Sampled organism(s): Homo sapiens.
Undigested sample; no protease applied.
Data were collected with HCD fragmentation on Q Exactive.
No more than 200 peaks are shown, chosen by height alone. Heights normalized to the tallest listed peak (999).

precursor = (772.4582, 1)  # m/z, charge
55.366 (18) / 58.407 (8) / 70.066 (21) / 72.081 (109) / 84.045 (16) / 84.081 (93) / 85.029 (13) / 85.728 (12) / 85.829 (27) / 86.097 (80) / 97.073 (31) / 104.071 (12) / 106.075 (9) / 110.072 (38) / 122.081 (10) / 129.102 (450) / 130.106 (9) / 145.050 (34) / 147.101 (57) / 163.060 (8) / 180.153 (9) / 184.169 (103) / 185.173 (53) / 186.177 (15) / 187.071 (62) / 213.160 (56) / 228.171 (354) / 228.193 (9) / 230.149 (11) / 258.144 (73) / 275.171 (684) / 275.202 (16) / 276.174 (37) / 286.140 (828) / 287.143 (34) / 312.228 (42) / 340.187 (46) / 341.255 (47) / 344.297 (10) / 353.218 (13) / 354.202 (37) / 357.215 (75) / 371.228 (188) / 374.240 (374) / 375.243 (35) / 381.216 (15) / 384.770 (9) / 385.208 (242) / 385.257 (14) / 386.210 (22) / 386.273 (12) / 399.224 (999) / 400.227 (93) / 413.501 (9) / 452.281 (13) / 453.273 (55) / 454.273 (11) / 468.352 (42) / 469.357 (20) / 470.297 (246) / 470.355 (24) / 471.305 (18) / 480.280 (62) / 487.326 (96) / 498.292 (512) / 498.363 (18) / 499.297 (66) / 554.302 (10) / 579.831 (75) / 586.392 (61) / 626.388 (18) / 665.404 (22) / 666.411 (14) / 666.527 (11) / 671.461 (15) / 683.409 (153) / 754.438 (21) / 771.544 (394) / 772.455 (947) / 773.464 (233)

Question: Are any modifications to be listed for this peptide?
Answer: No.

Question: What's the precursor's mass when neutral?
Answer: 771.451 Da, where the mass equals 1 times (m/z − 1.00728).

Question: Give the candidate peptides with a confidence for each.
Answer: GEVIVKGA
Posterior probability: 95%

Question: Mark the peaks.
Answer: 72.081 immonium V, 84.045 immonium E-H2O, 84.081 immonium K-NH3, 86.097 immonium L/I, 187.071 b2, 213.160 VI internal, 228.171 VK internal, 258.144 a3, 275.171 y3, 276.174 y3 isotope, 286.140 b3, 287.143 b3 isotope, 312.228 VIV internal, 341.255 IVK internal, 357.215 y4-NH3, 371.228 a4, 374.240 y4, 375.243 y4 isotope, 381.216 b4-H2O, 399.224 b4, 400.227 b4 isotope, 470.297 y5-NH3, 480.280 b5-H2O, 487.326 y5, 498.292 b5, 499.297 b5 isotope, 586.392 y6, 626.388 b6, 665.404 b7-H2O, 666.411 b7-H2O isotope, 683.409 b7, 754.438 prec-H2O, 772.455 prec, 773.464 prec isotope